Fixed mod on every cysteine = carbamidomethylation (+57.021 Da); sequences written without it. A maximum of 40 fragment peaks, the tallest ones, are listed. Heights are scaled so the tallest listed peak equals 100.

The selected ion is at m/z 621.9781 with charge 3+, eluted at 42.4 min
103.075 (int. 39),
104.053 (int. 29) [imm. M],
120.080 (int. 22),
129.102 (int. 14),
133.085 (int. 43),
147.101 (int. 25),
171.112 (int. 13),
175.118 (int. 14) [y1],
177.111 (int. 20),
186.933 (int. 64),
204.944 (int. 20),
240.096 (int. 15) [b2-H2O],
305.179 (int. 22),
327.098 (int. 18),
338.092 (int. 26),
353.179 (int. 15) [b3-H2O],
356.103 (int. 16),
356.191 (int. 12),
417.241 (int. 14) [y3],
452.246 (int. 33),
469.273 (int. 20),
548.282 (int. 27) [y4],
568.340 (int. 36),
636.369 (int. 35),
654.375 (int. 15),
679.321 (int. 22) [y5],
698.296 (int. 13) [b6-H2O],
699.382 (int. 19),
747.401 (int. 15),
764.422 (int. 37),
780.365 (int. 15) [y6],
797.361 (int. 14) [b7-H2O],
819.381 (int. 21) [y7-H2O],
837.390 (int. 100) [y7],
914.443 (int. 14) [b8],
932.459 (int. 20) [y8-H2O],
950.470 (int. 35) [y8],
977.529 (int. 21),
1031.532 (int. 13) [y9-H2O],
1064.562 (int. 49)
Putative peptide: EQLEDTVVLGTMMLER
Estimated confidence: 90%
Mods: none | Intensity explained: 38% | Bonds covered: 7 of 15 | Protein match: Phosphate acetyltransferase (pta, Q9KT08)

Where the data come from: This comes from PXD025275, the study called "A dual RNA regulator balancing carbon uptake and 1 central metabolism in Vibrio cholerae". The sample was sourced from Vibrio cholerae O1 biovar El Tor str. N16961. Conditions of this sample: material: cell lysate immunoprecipitate; genotype: wild type with empty vector control; treatment: anti-FLAG pull-down; medium: LB; time: mid-log phase. Digestion was done with trypsin. These are HCD spectra acquired on Q Exactive Plus.